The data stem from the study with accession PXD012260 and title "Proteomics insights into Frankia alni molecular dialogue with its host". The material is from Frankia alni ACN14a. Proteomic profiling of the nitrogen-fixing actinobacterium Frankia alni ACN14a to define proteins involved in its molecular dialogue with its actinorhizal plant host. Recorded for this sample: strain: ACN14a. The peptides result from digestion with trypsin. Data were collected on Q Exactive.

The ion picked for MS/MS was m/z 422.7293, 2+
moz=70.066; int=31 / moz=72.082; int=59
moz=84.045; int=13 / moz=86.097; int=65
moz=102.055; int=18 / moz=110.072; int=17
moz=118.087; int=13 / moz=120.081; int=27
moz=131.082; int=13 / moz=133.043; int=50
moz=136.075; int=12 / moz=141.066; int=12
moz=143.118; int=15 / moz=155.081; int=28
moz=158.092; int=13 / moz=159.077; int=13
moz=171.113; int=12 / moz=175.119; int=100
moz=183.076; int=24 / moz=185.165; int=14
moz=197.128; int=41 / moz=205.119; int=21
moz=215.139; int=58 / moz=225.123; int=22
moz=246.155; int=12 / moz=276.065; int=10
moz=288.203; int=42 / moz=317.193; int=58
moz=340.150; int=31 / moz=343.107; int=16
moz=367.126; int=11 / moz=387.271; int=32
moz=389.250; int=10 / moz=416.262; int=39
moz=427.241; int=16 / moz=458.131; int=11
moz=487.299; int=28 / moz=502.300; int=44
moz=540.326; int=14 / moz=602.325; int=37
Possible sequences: {"ELDAVAAR": "confident"}
Modifications: none
Molecular formula: C35H61N11O13
Error: -1.2 ppm
Explained intensity: 53%
Bond coverage: 6 of 7
From protein: Probable oxidoreductase protein (FRAAL5875, Q0RDG9)
Location: 72-79
Taxon: Frankia alni
Observed mass: 843.444 Da
Residues the ladder does not order: E1-L2
Fragment annotation: y1 at 175.119; y2 at 246.155; y3 at 317.193; y4 at 416.262; y5 at 487.299; y6 at 602.325; y1-NH3 at 158.092; b2-H2O at 225.123; b3-H2O at 340.150; a1 at 102.055; a2 at 215.139; internal-AV-CO at 143.118; internal-AV at 171.113; immonium V at 72.082; immonium E-H2O at 84.045; immonium L/I at 86.097